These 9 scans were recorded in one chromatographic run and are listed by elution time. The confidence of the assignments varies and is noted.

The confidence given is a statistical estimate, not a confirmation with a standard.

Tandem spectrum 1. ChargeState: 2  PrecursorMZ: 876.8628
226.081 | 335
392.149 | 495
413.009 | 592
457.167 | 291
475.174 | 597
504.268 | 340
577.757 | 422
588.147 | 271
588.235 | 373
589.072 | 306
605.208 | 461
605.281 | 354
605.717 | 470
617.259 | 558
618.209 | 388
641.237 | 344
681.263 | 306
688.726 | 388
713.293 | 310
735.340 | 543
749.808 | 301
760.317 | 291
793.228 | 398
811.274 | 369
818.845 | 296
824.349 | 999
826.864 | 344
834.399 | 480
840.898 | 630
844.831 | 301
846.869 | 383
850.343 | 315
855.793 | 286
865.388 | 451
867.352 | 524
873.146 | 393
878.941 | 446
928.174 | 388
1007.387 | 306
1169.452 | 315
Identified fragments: 681.263 [y7]; 824.349 [b15++]; 475.174 [y5-H2O]
Rank 1: DNKEELNDNSTGDNTS (prob. 0.60)

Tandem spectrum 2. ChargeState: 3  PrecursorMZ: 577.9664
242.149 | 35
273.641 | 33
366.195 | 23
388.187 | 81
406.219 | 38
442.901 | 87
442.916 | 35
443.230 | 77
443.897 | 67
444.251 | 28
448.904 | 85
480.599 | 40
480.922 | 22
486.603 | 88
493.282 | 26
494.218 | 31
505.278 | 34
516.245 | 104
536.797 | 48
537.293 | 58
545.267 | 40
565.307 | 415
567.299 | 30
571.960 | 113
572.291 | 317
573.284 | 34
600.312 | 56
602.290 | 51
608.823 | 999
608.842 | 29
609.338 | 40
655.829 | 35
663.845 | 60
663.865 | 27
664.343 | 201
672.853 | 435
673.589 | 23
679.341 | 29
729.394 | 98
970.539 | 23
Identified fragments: 545.267 [y5]; 602.290 [y6]; 493.282 [y9++]; 536.797 [y10++]; 565.307 [y11++]; 608.823 [y12++]; 672.853 [y13++]; 448.904 [y13+++]; 729.394 [y14++]; 388.187 [b3]; 516.245 [b4]; 600.312 [y12-NH3++]; 663.845 [y13-H2O++]; 664.343 [y13-NH3++]; 571.960 [p-H2O+++]; 572.291 [p-NH3+++]; 242.149 [internal LQ]
Rank 1: [Gln->pyro-Glu]-QYLQSGSVRKGPTGDR (prob. 0.99)
Chemical formula: C73H118N24O25; Calculated mass: 1730.8700 Da; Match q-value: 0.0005

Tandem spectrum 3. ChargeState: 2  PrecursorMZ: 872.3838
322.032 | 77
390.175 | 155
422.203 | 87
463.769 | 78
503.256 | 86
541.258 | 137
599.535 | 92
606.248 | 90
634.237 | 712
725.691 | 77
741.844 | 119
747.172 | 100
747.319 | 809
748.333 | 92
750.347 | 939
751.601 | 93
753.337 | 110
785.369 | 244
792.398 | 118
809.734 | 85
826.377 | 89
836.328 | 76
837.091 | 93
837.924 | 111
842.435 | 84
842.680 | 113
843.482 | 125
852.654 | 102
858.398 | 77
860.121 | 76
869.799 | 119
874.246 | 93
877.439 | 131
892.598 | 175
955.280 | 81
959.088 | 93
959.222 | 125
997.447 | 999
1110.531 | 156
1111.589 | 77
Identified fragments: 785.369 [y7]; 997.447 [y9]; 1110.531 [y10]; 750.347 [y13++]; 634.237 [b5]; 747.319 [b6]; 541.258 [internal PDAEK]
Rank 1: DEPEYIPDPDAEKPE (prob. 0.90)
Chemical formula: C76H110N16O31; Calculated mass: 1742.7523 Da; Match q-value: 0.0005

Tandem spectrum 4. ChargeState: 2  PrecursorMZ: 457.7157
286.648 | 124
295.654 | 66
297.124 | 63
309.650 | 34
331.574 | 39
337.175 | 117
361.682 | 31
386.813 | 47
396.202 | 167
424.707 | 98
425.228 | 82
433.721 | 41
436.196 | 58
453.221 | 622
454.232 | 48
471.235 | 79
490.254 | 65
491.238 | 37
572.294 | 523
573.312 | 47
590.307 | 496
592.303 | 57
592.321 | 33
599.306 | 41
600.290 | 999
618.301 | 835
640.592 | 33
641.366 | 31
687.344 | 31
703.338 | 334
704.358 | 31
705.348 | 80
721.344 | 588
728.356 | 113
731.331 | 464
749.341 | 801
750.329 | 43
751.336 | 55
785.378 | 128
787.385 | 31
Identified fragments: 297.124 [y2]; 728.356 [y6]; 785.378 [y7]; 471.235 [b5]; 618.301 [b6]; 309.650 [b6++]; 749.341 [b7]; 396.202 [b4-H2O]; 453.221 [b5-H2O]; 600.290 [b6-H2O]; 731.331 [b7-H2O]; 590.307 [a6]; 721.344 [a7]
Rank 1: EGARGFMF (prob. 0.99)
Chemical formula: C41H59N11O11S; Calculated mass: 913.4116 Da; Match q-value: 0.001

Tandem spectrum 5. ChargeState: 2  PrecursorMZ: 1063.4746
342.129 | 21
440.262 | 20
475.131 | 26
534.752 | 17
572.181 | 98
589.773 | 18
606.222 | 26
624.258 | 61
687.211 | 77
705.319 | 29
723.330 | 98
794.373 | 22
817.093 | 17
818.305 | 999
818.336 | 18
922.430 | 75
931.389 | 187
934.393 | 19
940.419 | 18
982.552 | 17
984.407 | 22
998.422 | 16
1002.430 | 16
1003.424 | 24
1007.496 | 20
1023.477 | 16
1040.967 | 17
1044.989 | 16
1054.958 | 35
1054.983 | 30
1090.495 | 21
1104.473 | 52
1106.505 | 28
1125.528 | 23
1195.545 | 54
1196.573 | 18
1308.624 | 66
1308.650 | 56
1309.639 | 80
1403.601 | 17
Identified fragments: 606.222 [y5]; 818.305 [y7]; 931.389 [y8]; 1002.430 [y9]; 1403.601 [y13]; 624.258 [b5]; 723.330 [b6]; 794.373 [b7]; 922.430 [b8]; 1023.477 [b9]; 1195.545 [b11]; 1308.650 [b12]; 940.419 [b17++]; 984.407 [y9-H2O]; 705.319 [b6-H2O]; 1106.505 [b10-H2O]; 589.773 [b11-NH3++]; 1054.958 [p-NH3++]; 342.129 [internal PDE]; 475.131 [internal DEDD]; 572.181 [internal PDEDD]; 687.211 [internal PDEDDD]
Rank 1: EHDLEVAQTTALPDEDDDL (prob. 0.99)
Chemical formula: C88H136N22O39; Calculated mass: 2124.9335 Da; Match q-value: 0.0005

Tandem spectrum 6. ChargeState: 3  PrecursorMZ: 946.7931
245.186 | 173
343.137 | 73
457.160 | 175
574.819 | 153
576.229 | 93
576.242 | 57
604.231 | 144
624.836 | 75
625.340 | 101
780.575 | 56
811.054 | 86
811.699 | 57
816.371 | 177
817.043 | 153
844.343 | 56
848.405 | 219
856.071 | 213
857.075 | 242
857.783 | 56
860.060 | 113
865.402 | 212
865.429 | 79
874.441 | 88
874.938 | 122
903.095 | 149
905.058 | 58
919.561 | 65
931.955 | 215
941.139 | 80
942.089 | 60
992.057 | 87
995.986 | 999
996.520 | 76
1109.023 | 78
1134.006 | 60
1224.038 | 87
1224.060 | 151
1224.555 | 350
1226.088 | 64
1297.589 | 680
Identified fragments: 245.186 [y2]; 848.405 [y7]; 624.836 [b10++]; 874.441 [b14++]; 931.955 [b15++]; 995.986 [b16++]; 1109.023 [b18++]; 1224.060 [b20++]; 1297.589 [b21++]; 865.429 [b14-H2O++]; 625.340 [b10++ M+1]; 874.938 [b14++ M+1]; 1224.555 [b20++ M+1]
Rank 1: NYKPFDRILTEQNQDQPEDDFII (prob. 0.90)
Chemical formula: C126H188N32O43; Calculated mass: 2837.3508 Da; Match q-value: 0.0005

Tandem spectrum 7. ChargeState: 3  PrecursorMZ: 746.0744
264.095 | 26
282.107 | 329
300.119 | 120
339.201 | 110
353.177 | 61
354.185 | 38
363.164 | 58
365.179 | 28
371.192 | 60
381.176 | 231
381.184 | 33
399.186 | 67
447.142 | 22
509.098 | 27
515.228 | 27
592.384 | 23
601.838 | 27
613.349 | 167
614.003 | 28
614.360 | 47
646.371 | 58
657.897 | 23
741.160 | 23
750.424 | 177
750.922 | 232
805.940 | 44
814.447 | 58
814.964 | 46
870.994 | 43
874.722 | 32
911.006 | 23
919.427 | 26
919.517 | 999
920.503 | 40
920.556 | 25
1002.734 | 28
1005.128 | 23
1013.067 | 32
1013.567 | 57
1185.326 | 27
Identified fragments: 601.838 [y10++]; 750.424 [y13++]; 814.447 [y14++]; 870.994 [y15++]; 919.517 [y16++]; 646.371 [y17+++]; 300.119 [b3]; 399.186 [b4]; 805.940 [y14-NH3++]; 911.006 [y16-NH3++]; 282.107 [b3-H2O]; 381.176 [b4-H2O]; 371.192 [a4]; 339.201 [internal PLQ]; 750.922 [y13++ M+1]
Rank 1: DPSVPLQPVTPLQLFEGRRS (prob. 0.90)
Chemical formula: C100H162N28O30; Calculated mass: 2235.2012 Da; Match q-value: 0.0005

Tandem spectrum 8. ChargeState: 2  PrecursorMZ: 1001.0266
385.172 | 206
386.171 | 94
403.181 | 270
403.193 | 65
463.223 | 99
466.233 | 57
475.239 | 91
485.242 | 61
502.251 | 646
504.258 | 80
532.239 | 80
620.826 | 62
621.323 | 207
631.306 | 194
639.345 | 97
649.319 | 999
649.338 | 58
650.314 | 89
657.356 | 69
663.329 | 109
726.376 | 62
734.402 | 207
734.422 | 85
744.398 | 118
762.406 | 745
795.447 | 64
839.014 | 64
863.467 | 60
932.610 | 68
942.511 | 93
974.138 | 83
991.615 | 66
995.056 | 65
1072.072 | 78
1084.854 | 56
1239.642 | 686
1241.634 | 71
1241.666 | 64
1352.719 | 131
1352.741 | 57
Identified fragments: 639.345 [y6]; 795.447 [y7]; 942.511 [y8]; 1239.642 [y11]; 1352.741 [y12]; 403.181 [b4]; 502.251 [b5]; 649.319 [b6]; 762.406 [b7]; 385.172 [b4-H2O]; 631.306 [b6-H2O]; 744.398 [b7-H2O]; 621.323 [a6]; 504.258 [internal AEFR]
Rank 1: DSSLVFIPAEFRPAPLQN (prob. 0.90)
Chemical formula: C92H141N23O27; Calculated mass: 2000.0367 Da; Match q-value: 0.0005

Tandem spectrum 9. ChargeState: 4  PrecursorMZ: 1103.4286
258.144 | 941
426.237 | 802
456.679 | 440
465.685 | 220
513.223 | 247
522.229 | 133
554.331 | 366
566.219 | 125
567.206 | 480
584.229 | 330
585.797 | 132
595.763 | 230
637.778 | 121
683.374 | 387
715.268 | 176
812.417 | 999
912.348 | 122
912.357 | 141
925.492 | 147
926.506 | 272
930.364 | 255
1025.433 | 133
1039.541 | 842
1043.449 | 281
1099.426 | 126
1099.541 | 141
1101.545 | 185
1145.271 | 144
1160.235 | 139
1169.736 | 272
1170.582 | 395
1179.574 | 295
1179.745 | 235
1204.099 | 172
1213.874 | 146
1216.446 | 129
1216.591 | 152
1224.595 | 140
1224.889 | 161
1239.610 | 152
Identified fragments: none made
Rank 1: no confident match

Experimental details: The sample is from Mus musculus. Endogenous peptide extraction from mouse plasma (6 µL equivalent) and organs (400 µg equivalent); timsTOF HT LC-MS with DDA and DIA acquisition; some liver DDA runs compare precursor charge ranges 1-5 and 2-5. Sample details: material: plasma; extract: endogenous peptide extract. Note that the peptides were measured with no protease digestion. Measured on timsTOF HT.